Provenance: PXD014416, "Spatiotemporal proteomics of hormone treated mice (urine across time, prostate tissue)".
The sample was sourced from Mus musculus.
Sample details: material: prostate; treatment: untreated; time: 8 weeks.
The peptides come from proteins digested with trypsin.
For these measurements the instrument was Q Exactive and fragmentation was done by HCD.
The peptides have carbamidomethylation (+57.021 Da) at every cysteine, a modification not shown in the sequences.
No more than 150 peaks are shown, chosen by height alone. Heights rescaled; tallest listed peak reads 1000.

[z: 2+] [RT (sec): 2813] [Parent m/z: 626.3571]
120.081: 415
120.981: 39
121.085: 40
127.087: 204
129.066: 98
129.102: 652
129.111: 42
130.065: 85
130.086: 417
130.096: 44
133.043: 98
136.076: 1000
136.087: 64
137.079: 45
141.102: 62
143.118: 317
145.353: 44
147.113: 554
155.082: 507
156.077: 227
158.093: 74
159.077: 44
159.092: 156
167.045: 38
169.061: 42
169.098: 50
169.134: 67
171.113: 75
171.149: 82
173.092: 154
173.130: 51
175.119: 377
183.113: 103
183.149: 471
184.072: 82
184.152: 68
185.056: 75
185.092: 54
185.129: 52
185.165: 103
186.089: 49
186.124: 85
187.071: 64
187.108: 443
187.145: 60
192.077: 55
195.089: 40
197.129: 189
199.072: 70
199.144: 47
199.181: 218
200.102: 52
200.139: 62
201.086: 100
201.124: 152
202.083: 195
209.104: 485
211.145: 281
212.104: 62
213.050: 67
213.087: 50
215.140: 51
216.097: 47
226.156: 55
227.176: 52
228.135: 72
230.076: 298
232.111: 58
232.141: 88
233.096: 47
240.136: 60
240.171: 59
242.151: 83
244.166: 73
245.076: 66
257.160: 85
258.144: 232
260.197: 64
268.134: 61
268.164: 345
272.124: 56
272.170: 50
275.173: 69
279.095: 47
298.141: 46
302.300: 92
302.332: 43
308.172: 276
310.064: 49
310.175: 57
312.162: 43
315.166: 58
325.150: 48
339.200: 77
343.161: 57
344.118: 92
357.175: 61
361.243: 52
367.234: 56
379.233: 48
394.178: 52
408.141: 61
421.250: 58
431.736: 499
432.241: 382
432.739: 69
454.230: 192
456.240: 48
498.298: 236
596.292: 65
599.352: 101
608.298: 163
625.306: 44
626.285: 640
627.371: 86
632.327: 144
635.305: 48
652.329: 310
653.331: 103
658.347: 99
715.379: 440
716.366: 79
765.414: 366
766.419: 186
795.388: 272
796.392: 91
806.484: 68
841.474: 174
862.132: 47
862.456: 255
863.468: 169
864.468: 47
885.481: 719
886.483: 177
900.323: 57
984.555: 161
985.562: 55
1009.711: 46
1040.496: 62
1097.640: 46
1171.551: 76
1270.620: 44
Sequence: GPLVGIGPTSTPR (confidence 99%)
Mods: none
Molecular formula: C55H94N16O17
Precursor mass error: +1.1 ppm
Intensity explained: 17%
Cleavages seen: 7 of 12
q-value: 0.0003
Protein: Nuclear pore complex protein Nup133 (Nup133, Q8R0G9)
Observed mass: 1250.700 Da
Residues the ladder does not order: G1-P2, G5-I6, P8-T11
Matched peaks: 175.119 y1, 272.170 y2, 658.347 y6, 715.379 y7, 885.481 y9, 984.555 y10, 1097.640 y11, 155.082 b2, 268.164 b3, 367.234 b4, 158.093 y1-NH3, 127.087 a2, 240.171 a3, 886.483 y9 13C, 985.562 y10 13C